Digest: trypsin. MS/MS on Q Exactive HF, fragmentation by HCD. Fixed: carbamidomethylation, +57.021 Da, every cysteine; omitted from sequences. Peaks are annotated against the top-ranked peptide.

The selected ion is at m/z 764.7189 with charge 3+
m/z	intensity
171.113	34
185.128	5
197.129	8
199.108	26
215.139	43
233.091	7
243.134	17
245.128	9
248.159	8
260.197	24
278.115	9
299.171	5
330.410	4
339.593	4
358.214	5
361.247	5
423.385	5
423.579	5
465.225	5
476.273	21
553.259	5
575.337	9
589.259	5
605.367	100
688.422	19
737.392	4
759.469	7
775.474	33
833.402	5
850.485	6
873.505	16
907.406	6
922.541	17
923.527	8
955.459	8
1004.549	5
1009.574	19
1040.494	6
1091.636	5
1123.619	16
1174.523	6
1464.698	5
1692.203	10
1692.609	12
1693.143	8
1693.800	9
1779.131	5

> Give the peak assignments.
- b2, 185.128
- y2, 260.197
- y4, 476.273
- y5, 575.337
- y6, 688.422
- y7, 759.469
- y14(2+), 833.402
- y8, 873.505
- y16(2+), 955.459
- y9, 1004.549

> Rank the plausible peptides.
LAPTPFHTFEM[Oxidation]MNALVTDLK (very likely, 95%); alternatively LAPTPFHTFEMM[Oxidation]NALVTDLK (long shot, 5%)
The fragments leave the site open.

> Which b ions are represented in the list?
b2.

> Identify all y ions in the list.
y2, y4, y5, y6, y7, y8, y9, y14 and y16.